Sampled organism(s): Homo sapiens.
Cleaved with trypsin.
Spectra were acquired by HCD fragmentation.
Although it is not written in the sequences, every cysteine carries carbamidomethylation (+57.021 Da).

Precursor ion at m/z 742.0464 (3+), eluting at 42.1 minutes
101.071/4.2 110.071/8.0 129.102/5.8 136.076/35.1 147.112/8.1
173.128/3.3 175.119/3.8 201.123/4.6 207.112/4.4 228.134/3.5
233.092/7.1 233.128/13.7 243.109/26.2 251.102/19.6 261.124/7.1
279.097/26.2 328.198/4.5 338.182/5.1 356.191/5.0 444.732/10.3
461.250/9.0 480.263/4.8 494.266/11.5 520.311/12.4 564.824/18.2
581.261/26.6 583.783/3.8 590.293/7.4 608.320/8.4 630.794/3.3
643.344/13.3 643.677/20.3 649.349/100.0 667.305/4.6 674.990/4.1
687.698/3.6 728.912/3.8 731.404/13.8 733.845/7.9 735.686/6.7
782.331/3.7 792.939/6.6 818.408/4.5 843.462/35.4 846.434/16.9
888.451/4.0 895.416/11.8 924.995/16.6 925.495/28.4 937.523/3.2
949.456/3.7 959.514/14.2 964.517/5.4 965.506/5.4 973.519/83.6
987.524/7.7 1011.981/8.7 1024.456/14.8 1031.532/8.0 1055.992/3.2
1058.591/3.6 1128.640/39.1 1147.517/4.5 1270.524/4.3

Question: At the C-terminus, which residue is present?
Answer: Lysine (K)

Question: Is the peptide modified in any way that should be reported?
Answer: No reportable modification.

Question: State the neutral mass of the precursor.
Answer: 2223.117 Da [(m/z − 1.00728) × 3].

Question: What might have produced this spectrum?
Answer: YDPYTQRIEVLDNTQQLK [0.99]

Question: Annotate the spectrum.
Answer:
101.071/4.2 [Q immonium] 110.071/8.0 [?] 129.102/5.8 [y1-H2O] 136.076/35.1 [Y immonium] 147.112/8.1 [y1]
173.128/3.3 [?] 175.119/3.8 [?] 201.123/4.6 [?] 207.112/4.4 [?] 228.134/3.5 [?]
233.092/7.1 [?] 233.128/13.7 [?] 243.109/26.2 [?] 251.102/19.6 [a2] 261.124/7.1 [?]
279.097/26.2 [b2] 328.198/4.5 [?] 338.182/5.1 [?] 356.191/5.0 [?] 444.732/10.3 [?]
461.250/9.0 [?] 480.263/4.8 [y8^2+] 494.266/11.5 [?] 520.311/12.4 [?] 564.824/18.2 [?]
581.261/26.6 [?] 583.783/3.8 [b9^2+] 590.293/7.4 [?] 608.320/8.4 [?] 630.794/3.3 [?]
643.344/13.3 [?] 643.677/20.3 [?] 649.349/100.0 [y16^3+] 667.305/4.6 [?] 674.990/4.1 [?]
687.698/3.6 [?] 728.912/3.8 [y12^2+] 731.404/13.8 [y6] 733.845/7.9 [?] 735.686/6.7 [?]
782.331/3.7 [?] 792.939/6.6 [y13^2+] 818.408/4.5 [?] 843.462/35.4 [y14^2+] 846.434/16.9 [y7]
888.451/4.0 [?] 895.416/11.8 [?] 924.995/16.6 [y15^2+] 925.495/28.4 [y15^2+ iso1] 937.523/3.2 [?]
949.456/3.7 [?] 959.514/14.2 [y8] 964.517/5.4 [y16-H2O^2+] 965.506/5.4 [?] 973.519/83.6 [y16^2+]
987.524/7.7 [?] 1011.981/8.7 [?] 1024.456/14.8 [?] 1031.532/8.0 [?] 1055.992/3.2 [?]
1058.591/3.6 [y9] 1128.640/39.1 [?] 1147.517/4.5 [?] 1270.524/4.3 [?]